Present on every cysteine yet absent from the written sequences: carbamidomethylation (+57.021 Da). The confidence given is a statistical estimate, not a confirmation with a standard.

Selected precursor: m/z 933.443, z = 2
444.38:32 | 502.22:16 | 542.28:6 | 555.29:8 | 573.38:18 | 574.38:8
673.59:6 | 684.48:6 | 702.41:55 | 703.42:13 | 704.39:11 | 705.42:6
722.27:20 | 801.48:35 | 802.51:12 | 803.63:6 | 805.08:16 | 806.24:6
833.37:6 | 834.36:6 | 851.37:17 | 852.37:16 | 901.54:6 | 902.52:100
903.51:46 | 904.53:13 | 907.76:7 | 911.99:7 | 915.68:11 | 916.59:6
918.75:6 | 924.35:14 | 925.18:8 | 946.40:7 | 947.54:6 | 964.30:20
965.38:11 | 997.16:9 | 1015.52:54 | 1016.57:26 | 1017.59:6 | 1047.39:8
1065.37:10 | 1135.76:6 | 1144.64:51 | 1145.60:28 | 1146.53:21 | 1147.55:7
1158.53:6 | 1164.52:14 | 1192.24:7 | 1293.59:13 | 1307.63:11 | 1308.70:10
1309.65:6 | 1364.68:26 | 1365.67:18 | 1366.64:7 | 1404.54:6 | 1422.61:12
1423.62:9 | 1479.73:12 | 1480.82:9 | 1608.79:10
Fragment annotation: y4 (444.38); y5 +E (573.38); y6 +E (702.41); y7 +V (801.48); y8 +T (902.52); y9 +I (1015.52); y10 +E (1144.64); y11 +Y (1307.63); y12 +G (1364.68); y13 +D (1479.73); y14 +E (1608.79); y14^2 (805.08); b4 (502.22); b6 +GY (722.27); b7 +E (851.37); b8 +I (964.30); b9 +T (1065.37); b10 +V (1164.52); b11 +E (1293.59); b12 +E (1422.61); y5-H2O (555.29); y6-H2O (684.48); b7-H2O (833.37); b7-NH3 (834.36); b8-H2O (946.40); b9-H2O (1047.39); b12-H2O (1404.54); p-H2O^2 (924.35); y5 13C (574.38); y6 13C (703.42); y7 13C (802.51); y8 13C (903.51); b8 13C (965.38); y9 13C (1016.57); y10 13C (1145.60); y11 13C (1308.70); y12 13C (1365.67); b12 13C (1423.62); y13 13C (1480.82)
Suggested sequence: WAEDGYEITVEEPTVK, almost certain
Mods: none; Bond coverage: 11 of 15; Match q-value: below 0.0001; Observed mass: 1864.871 Da; Order not shown by the fragments: W1-A2, P13-K16

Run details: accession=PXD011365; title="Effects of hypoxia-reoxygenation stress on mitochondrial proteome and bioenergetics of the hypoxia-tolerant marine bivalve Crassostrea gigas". Sample species: Magallana gigas. Recorded for this sample: material: gill mitochondria; extract: phosphoprotein-enriched mitochondrial proteins. Protein cleavage by trypsin. Expect fragment mass errors of up to 0.5 m/z.